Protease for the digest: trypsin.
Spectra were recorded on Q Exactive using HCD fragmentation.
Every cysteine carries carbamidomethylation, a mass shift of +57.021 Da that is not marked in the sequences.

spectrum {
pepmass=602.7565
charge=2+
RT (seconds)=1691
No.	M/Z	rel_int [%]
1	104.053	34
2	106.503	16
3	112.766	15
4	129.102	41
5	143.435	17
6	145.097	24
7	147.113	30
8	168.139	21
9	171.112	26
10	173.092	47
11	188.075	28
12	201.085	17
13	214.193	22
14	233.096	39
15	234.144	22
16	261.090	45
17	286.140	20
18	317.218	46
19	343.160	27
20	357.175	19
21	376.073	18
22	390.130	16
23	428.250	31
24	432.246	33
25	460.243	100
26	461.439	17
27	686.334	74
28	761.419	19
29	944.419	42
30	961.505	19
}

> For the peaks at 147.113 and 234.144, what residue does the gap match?
The spacing of 87.031 matches serine (S), whose residue mass is 87.032.

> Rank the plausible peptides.
MEEEPEPESK
ID confidence: 99%

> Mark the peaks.
imm. M (104.053); y(1)-H2O (129.102); y(1) (147.113); a(2) (233.096); y(2) (234.144); b(2) (261.090); y(5)-H2O^2 (286.140); b(3) (390.130); y(4) (460.243); y(6) (686.334); y(8) (944.419)

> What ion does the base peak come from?
m/z 460.243 is due to y(4), that is, the last 4 residues (PESK), charge 1+.

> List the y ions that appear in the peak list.
y1, y2, y4, y6 and y8.

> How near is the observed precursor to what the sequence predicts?
Expected m/z 602.7555; deviation +1.6 ppm.